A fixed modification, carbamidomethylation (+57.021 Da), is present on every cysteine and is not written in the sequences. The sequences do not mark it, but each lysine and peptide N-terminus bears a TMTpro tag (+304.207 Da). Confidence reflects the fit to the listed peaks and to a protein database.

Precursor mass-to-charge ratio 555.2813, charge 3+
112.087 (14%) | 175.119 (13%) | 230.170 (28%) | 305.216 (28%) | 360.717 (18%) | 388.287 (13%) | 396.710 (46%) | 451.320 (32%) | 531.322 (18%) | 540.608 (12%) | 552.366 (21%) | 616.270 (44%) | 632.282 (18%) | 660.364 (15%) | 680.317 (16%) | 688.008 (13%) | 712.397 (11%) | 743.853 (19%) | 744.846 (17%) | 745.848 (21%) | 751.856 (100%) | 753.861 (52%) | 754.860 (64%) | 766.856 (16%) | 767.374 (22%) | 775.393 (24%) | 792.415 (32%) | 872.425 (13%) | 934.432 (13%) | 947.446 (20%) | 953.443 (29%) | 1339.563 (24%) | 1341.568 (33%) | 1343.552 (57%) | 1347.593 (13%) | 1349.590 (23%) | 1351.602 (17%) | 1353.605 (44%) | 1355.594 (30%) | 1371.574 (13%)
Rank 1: SREDCCTK 99%
Mods: only the fixed ones; Calculated monoisotopic mass: 1662.8315 Da; Bonds covered: 4 of 7; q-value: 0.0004; Protein: Neuronal membrane glycoprotein M6-b (GPM6B, Q13491); Protein positions: 257-264; Neutral mass: 1662.822 Da; Stretches of unproven order: S1-D4
Ion assignments: 112.087 -> Imm-R-NH3 | 305.216 -> whole tag | 396.710 -> b4²⁺ | 451.320 -> y1 | 531.322 -> b2-NH3 | 552.366 -> y2 | 660.364 -> b3-NH3 | 712.397 -> y3 | 775.393 -> b4-NH3 | 792.415 -> b4 | 872.425 -> y4 | 934.432 -> b5-H2O

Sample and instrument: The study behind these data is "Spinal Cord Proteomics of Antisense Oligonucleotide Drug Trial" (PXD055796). Source species: Homo sapiens. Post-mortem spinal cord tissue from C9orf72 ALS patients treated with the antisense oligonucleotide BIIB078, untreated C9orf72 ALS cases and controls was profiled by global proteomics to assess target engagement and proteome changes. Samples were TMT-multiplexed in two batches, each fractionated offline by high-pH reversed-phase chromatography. Recorded for this sample: run type: fraction series; material: spinal cord tissue; extract: high-pH reversed-phase peptide fraction; fraction: 62. Protease used: trypsin. The instrument was Orbitrap Astral, and the fragmentation method was HCD.